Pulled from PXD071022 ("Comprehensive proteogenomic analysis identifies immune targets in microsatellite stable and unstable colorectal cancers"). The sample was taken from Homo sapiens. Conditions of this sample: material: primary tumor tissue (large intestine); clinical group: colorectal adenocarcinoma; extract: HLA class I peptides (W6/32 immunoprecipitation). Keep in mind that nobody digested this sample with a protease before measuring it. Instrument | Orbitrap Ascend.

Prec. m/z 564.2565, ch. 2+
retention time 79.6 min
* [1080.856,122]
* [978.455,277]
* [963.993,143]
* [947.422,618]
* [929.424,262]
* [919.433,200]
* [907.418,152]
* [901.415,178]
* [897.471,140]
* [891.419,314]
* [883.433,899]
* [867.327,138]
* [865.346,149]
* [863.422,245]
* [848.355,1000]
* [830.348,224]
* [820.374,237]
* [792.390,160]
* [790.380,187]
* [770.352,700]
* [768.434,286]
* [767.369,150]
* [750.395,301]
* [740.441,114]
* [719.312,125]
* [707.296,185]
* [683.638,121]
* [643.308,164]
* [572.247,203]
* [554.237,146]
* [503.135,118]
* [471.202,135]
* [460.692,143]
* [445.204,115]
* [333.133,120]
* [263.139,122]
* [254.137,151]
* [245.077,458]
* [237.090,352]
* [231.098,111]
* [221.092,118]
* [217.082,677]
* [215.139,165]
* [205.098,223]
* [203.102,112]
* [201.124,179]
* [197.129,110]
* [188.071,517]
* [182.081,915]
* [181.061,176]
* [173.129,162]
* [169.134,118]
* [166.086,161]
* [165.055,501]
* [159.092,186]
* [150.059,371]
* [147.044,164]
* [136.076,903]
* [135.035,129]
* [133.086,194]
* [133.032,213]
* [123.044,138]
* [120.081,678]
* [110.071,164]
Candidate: DELERFTSM (0.99)
Molecular formula: C47H74N12O18S
Theoretical neutral mass: 1126.4965 Da
Share of listed intensity explained: 31%
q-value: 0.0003
Observed mass: 1126.498 Da
Residues whose order the peaks leave open: D1-E2, E4-R5
Labelled peaks:
F immonium	120.081
y_1	150.059
a_2	217.082
y_2	237.090
b_2	245.077
b_5	643.308
y_6	770.352
b_6	790.380
a_7	863.422
y_7	883.433
b_7	891.419
b_8	978.455